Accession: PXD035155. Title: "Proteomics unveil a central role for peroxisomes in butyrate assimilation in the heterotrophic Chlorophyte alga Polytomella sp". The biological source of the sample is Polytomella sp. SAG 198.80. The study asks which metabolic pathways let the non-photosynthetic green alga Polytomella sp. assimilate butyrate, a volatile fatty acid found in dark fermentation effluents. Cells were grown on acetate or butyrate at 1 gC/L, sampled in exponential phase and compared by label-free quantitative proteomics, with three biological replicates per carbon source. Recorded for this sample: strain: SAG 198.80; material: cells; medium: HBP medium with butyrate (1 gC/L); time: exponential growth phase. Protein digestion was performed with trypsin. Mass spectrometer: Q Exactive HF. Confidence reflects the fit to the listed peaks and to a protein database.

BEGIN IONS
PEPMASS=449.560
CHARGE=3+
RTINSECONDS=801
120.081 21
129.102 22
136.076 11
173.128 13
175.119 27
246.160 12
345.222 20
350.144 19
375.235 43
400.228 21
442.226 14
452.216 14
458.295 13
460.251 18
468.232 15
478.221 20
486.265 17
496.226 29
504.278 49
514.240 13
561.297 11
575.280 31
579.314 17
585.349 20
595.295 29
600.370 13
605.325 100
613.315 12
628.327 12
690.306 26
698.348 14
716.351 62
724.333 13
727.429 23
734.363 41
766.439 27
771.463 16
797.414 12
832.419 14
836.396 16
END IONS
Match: QHTFVETESIR
Reliability: 0.99
PTMs: none
Explained intensity: 52%
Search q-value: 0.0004
Source protein: Coatomer subunit delta (PPAR00522_LOCUS19927, A0A6U0YUR0)
Position in protein: 45-55
Interpreted peaks:
  175.119 y1
  375.235 y3
  504.278 y4
  605.325 y5
  734.363 y6
  514.240 b4
  613.315 b5
  486.265 y4-H2O
  716.351 y6-H2O
  350.144 b3-NH3
  496.226 b4-H2O
  595.295 b5-H2O
  724.333 b6-H2O
  120.081 immonium F